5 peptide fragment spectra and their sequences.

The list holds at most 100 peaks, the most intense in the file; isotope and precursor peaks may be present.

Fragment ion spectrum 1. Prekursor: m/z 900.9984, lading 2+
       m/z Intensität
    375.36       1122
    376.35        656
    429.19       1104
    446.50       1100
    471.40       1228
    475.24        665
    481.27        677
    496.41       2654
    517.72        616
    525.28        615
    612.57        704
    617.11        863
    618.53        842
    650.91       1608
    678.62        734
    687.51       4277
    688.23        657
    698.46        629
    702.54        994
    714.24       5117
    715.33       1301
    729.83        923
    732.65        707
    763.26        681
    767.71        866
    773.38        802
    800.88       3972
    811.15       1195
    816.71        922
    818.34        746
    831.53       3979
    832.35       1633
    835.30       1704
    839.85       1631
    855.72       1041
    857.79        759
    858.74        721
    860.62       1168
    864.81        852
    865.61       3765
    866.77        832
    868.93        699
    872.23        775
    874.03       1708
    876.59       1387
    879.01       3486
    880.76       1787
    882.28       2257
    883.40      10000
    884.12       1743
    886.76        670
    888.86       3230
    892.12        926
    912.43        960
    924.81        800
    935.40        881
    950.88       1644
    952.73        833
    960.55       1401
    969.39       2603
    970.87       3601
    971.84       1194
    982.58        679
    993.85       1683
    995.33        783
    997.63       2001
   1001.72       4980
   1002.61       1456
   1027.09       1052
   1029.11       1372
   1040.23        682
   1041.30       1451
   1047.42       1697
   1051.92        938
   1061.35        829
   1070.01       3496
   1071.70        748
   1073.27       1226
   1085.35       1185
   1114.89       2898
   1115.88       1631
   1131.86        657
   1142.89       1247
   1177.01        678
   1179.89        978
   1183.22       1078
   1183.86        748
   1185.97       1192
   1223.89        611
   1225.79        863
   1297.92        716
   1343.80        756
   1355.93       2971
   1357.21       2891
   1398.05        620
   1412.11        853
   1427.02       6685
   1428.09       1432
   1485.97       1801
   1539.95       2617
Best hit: [+42.0106]-M[+15.9949]DVQSLVAVLQLALSR (99%)
Ions assigned: 375.36 [y3], 446.50 [y4], 687.51 [y6], 800.88 [y7], 970.87 [y9], 1070.01 [y10], 1183.22 [y11], 1398.05 [y13], 732.65 [b6], 831.53 [b7], 1001.72 [b9], 1114.89 [b10], 1355.93 [b12], 1427.02 [b13], 1539.95 [b14], 1051.92 [y10-H2O], 1225.79 [b11-NH3], 892.12 [parent-H2O++], 832.35 [b7 isotope], 971.84 [y9 isotope], 1002.61 [b9 isotope], 1115.88 [b10 isotope], 1428.09 [b13 isotope]

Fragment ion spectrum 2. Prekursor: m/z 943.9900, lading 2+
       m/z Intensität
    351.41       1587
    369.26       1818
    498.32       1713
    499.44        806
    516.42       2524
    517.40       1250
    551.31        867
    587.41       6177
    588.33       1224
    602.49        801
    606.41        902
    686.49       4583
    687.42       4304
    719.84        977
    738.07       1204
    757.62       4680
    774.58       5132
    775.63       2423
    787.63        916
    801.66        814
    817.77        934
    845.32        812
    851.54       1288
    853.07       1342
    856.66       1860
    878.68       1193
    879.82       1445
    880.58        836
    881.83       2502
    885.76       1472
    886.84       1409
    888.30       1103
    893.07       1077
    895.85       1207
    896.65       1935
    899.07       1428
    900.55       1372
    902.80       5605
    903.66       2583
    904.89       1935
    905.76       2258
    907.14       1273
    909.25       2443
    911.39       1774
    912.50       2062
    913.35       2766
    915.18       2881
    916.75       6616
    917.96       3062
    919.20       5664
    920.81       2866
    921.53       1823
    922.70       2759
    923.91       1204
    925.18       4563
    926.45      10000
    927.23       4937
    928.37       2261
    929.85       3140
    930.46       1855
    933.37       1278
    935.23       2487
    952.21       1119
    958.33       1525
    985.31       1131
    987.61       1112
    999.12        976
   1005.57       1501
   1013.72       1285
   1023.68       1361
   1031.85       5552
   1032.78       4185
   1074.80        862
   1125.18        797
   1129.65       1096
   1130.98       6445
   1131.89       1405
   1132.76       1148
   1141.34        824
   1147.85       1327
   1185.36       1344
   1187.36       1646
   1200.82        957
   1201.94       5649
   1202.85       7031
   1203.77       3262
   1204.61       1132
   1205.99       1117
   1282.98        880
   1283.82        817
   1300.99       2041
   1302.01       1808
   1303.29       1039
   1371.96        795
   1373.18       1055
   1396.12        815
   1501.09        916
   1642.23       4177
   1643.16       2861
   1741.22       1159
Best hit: [+42.0106]-AATTEAVAVEKPAASSDVK (99%)
Ions assigned: 774.58 [y8], 902.80 [y9], 1031.85 [y10], 1130.98 [y11], 1201.94 [y12], 1300.99 [y13], 1371.96 [y14], 1501.09 [y15], 801.66 [y16++], 516.42 [b5], 587.41 [b6], 686.49 [b7], 757.62 [b8], 856.66 [b9], 1642.23 [b17], 1741.22 [b18], 885.76 [y9-NH3], 1282.98 [y13-H2O], 935.23 [parent-H2O++], 588.33 [b6 isotope], 775.63 [y8 isotope], 903.66 [y9 isotope], 1032.78 [y10 isotope], 1131.89 [y11 isotope], 1283.82 [y13-H2O isotope], 1302.01 [y13 isotope], 1643.16 [b17 isotope]

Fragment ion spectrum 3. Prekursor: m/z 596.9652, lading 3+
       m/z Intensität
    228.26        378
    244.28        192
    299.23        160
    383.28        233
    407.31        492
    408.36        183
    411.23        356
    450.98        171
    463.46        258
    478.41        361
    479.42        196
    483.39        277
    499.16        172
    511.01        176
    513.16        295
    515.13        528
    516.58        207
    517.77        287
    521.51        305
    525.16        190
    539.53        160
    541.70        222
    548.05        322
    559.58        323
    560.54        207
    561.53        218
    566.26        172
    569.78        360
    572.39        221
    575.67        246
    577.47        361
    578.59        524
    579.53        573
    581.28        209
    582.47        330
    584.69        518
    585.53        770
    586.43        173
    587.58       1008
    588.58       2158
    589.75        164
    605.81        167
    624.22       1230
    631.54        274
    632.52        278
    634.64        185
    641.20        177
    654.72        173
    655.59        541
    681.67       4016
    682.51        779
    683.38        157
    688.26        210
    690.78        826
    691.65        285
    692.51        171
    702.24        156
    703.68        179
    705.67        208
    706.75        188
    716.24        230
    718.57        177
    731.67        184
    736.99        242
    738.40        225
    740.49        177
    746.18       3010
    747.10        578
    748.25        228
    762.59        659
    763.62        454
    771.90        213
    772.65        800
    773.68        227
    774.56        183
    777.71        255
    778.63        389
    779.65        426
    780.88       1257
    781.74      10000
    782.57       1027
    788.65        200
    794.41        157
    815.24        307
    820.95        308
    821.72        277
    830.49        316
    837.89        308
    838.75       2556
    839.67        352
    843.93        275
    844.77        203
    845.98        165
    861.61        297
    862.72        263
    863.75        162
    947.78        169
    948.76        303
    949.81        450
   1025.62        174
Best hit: INAEDAFQNFRPGPGR (99%)
Ions assigned: 483.39 [y5], 588.58 [y10++], 624.22 [y11++], 681.67 [y12++], 746.18 [y13++], 781.74 [y14++], 838.75 [y15++], 228.26 [b2], 772.65 [y14-H2O++]

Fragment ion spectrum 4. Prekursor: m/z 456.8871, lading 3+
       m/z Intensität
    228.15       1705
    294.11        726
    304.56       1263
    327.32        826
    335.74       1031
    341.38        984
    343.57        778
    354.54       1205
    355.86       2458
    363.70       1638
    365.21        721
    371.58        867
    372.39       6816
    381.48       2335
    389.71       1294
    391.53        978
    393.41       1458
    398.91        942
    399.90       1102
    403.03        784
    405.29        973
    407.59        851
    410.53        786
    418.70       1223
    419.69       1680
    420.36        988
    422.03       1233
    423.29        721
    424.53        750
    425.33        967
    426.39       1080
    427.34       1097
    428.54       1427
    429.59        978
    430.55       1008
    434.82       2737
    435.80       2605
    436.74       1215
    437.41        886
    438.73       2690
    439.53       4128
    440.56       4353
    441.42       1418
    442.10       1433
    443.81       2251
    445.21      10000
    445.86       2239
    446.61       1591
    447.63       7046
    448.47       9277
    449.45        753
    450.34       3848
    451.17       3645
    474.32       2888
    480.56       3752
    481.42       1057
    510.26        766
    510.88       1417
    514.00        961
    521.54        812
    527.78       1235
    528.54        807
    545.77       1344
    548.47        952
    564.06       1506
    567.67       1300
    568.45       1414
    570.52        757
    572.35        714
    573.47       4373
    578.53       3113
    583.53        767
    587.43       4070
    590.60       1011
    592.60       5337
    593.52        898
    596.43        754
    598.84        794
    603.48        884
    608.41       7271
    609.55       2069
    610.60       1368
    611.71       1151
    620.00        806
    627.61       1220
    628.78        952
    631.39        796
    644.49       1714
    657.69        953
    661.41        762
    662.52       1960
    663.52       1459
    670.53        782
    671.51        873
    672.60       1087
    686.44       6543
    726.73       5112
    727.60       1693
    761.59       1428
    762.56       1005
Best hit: KFSDPSVQADM[+15.9949]K (85%)
Ions assigned: 294.11 [y2], 608.41 [y5], 381.48 [b7++], 445.21 [b8++], 480.56 [b9++ or y4], 609.55 [y5 isotope]

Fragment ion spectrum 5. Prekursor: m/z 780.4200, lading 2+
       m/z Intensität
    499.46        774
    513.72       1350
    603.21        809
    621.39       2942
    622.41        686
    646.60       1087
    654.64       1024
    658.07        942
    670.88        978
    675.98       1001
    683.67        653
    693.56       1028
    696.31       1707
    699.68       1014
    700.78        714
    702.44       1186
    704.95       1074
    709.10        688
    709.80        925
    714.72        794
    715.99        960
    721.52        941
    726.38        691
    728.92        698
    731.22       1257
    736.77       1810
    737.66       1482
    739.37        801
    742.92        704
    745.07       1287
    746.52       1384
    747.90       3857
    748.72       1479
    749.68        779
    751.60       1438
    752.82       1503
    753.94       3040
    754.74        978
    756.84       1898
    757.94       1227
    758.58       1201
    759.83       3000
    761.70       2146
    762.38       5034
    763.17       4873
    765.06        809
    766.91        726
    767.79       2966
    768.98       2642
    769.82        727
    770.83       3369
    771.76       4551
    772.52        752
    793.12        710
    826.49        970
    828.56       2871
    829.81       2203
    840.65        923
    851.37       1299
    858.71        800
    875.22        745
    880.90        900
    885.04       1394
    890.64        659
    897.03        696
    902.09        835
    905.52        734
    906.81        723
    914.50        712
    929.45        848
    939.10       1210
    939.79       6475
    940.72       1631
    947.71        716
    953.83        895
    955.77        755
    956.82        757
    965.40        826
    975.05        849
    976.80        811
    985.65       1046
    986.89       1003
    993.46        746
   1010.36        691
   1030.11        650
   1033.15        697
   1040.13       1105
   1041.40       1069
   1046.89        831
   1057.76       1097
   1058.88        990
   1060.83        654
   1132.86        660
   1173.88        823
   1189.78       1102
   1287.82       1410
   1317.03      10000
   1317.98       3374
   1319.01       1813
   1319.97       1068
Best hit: KLESYPPVSSLDPK (95%)
Ions assigned: 646.60 [y6], 939.79 [y9], 1189.78 [y11], 621.39 [b5], 1317.03 [b12], 1060.83 [a10], 771.76 [parent-H2O++], 622.41 [b5 isotope], 940.72 [y9 isotope], 1317.98 [b12 isotope]

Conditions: The sample is from Selaginella moellendorffii. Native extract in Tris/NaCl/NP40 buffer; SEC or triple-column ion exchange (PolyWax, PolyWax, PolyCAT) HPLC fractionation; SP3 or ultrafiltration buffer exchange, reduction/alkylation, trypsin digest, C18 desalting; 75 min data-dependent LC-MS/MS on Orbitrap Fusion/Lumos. Recorded for this sample: run type: fraction series; material: green tissue; extract: native protein extract, size exclusion chromatography; fraction: SEC fraction 12. The proteins underwent trypsin digestion. Measurements were performed with Orbitrap Fusion Lumos as the instrument. MS2 resolution: low (0.5 m/z tolerance).